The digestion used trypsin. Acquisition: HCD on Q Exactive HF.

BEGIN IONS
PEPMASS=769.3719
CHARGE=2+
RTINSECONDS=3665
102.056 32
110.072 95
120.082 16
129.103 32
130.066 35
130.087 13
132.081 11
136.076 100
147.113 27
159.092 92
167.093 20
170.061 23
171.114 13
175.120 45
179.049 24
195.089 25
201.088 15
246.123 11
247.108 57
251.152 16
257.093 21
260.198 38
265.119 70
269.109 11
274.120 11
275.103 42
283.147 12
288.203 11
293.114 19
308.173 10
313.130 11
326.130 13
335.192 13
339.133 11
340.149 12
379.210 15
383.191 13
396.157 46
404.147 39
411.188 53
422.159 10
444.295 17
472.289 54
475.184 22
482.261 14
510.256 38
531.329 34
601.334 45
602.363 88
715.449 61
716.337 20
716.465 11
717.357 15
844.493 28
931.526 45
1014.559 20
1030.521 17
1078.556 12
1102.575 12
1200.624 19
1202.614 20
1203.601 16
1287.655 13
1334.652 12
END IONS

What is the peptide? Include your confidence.
WSGEM[+15.9949]SEIASGVLR [0.99]

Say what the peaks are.
175.120 [y1 +R] | 288.203 [y2 +L] | 444.295 [y4 +GV] | 531.329 [y5 +S] | 602.363 [y6 +A] | 715.449 [y7 +I] | 844.493 [y8 +E] | 931.526 [y9 +S] | 1078.556 [y10 +M[+15.9949]] | 274.120 [b2 +WS] | 1014.559 [y10-CH4SO] | 1200.624 [y12-CH4SO] | 1287.655 [y13-CH4SO] | 313.130 [b3-H2O] | 246.123 [a2] | 102.056 [imm. E] | 159.092 [imm. W]

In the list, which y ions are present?
y1, y2, y4, y5, y6, y7, y8, y9 and y10.

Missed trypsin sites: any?
No site was missed.